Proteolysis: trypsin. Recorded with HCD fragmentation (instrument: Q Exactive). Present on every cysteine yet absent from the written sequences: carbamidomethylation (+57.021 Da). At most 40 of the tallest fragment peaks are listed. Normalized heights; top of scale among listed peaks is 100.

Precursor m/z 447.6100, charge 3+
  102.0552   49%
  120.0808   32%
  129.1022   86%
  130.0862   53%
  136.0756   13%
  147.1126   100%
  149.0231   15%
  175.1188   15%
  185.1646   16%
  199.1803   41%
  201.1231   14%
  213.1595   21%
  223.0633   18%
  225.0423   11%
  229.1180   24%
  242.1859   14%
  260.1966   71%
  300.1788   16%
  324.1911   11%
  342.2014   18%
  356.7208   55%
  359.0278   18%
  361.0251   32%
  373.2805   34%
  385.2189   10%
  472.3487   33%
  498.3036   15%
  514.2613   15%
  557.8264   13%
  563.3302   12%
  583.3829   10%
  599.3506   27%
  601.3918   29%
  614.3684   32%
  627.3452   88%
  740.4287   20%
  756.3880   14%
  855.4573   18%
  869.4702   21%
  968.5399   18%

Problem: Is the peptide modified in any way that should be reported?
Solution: No, none to report.

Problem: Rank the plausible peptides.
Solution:
#1 LLRDELEVLLK - 0.99

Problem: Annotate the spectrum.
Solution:
102.06  imm. E
129.10  y1-H2O
130.09  y1-NH3
147.11  y1
185.16  internal VL-CO
199.18  a2
201.12  internal EV-CO
213.16  internal VL
229.12  internal EV
242.19  y2-H2O
260.20  y2
324.19  internal LEV-H2O
342.20  internal LEV
373.28  y3
385.22  internal LRD
472.35  y4
498.30  b4
514.26  internal LRDE
557.83  y9²⁺
583.38  y5-H2O
599.35  a5
601.39  y5
614.37  y10²⁺
627.35  b5
740.43  b6
869.47  b7
968.54  b8

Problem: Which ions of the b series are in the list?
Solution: b4, b5, b6, b7 and b8.

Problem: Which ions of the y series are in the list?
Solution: y1, y2, y3, y4, y5, y9 and y10.